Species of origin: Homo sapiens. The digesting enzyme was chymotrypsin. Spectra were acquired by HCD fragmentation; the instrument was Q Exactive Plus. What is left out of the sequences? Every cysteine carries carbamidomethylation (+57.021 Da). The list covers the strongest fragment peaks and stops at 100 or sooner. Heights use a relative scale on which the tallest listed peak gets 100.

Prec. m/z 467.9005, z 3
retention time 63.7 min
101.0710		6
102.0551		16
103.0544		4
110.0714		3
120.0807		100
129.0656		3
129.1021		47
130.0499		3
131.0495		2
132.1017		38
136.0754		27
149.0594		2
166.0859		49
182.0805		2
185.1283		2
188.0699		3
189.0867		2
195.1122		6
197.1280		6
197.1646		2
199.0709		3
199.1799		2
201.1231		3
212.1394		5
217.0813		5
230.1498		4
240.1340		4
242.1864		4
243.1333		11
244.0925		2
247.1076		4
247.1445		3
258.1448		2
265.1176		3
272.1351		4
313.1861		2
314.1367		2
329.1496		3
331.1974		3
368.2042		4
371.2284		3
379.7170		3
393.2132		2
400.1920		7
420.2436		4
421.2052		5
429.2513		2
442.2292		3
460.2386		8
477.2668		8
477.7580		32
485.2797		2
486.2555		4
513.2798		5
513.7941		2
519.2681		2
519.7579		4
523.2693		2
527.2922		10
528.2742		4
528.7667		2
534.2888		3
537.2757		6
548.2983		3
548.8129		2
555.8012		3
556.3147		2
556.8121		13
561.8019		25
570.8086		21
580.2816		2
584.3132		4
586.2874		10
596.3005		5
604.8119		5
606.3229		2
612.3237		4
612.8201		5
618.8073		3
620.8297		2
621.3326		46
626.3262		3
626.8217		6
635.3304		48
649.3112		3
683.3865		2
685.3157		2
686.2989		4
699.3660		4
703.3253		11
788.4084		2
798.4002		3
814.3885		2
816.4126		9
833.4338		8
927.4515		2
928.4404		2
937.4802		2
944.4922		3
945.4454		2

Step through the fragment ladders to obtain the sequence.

A precursor at m/z 467.9005 with charge 3+ means a neutral mass of 1400.680 Da.

y series read C-terminus first; origin at water plus a proton (19.018):
y1 166.0859: +147.0681 = F
y2 329.1496: +163.0637 = Y
y4 586.2874: +257.1378 = a gap consistent with E + K, or R + T
y5 699.3660: +113.0786 = L/I
y6 814.3885: +115.0225 = D
Intact peptide (MH+) less the final y ion: 587.30 = a gap, not read here

Here is the b series, read from the N-terminus and starting from a proton (1.007):
b2 230.1498: +229.1425 = a gap consistent with K + T
b3 331.1974: +101.0476 = T
b4 460.2386: +129.0412 = E
b6 703.3253: +243.0867 = a gap consistent with D + Q, or E + N, or G + W
b7 816.4126: +113.0873 = L/I
b8 944.4922: +128.0796 = K
MH+ - H2O - last b ion: 439.18 = a gap, not read here

Between the cleavages of b 460.2386 and y 814.3885, by the precursor mass: 128.07 = Q
Between the cleavages of b 944.4922 and y 329.1496, by the precursor mass: 129.05 = E

Together the steps give [229.1425]TEQDLKEYF, with each open stretch written as its mass. L = Leu or Ile.

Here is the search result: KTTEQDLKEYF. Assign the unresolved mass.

229.1425 = KT (calculated 229.143)
Whole peptide: calculated 1400.682 Da, measured 1400.680.

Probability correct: 0.99
What each peak is: 166.0859 y1 +F, 329.1496 y2 +Y, 586.2874 y4 +KE, 699.3660 y5 +L, 814.3885 y6 +D, 230.1498 b2 +KT, 331.1974 b3 +T, 460.2386 b4 +E, 703.3253 b6 +QD, 816.4126 b7 +L, 944.4922 b8 +K, 537.2757 b9++ +E, 618.8073 b10++ +Y, 212.1394 b2-H2O, 313.1861 b3-H2O, 442.2292 b4-H2O, 685.3157 b6-H2O, 686.2989 b6-NH3, 798.4002 b7-H2O, 400.1920 b7-NH3++, 528.2742 b9-H2O++, 528.7667 b9-NH3++, 788.4084 a7, 371.2284 int(LKE), 421.2052 int(KEY), 486.2555 int(DLKE), 534.2888 int(LKEY), 101.0710 Imm-Q, 102.0551 Imm-E, 120.0807 Imm-F, 136.0754 Imm-Y